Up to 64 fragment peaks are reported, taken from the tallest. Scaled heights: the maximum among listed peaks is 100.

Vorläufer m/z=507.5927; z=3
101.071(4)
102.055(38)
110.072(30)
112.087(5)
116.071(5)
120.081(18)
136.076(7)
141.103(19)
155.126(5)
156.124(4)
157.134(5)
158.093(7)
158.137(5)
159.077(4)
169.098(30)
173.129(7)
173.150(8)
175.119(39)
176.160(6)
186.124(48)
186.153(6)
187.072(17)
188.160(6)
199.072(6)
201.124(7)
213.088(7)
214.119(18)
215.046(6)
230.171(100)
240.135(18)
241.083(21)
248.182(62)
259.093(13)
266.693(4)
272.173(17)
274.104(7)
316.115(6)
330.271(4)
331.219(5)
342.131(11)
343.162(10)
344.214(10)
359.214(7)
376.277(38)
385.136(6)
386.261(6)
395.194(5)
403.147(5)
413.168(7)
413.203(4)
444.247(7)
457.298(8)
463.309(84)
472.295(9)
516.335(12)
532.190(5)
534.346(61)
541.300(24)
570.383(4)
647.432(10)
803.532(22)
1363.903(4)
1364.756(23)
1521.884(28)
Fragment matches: 102.055 [imm E] | 186.124 [a2] | 214.119 [b2] | 230.171 [tag ion] | 274.104 [internal-ESG] | 316.115 [internal-GEE] | 343.162 [b3] | 376.277 [y1] | 403.147 [internal-ESGE] | 413.168 [b4-NH3] | 463.309 [y2] | 516.335 [y3-H2O] | 534.346 [y3] | 647.432 [y4]
Possible sequences:
#1 NVESGEEELASK(+229.16) | secure
Chemical formula: C60[13C]4H106N15[15N]O26
Calculated mass: 1519.7569 Da
Precursor mass error: -0.4 ppm
Intensity explained: 43%
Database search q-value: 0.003
Neutral mass: 1519.756 Da
Order taken from the database: N1-V2, S4-E8

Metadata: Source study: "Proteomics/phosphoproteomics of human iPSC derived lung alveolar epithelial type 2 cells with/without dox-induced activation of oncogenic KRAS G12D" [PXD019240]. Derived from Homo sapiens. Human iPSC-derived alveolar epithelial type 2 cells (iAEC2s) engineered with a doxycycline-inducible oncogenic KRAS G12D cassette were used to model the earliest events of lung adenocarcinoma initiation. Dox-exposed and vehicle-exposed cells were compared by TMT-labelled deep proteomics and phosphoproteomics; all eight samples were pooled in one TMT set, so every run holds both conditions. The sample: strain: iPSC line with NKX2-1 GFP and SFTPC tdTomato reporters; material: iPSC-derived alveolar epithelial type 2 cells; genotype: doxycycline-inducible KRAS G12D in AAVS1; extract: whole proteome; tmt mix: doxycycline vs vehicle. Enzyme: trypsin. Spectra were acquired on Q Exactive HF-X. Processing: isotope clusters collapsed and converted to charge 1; other peaks left as measured.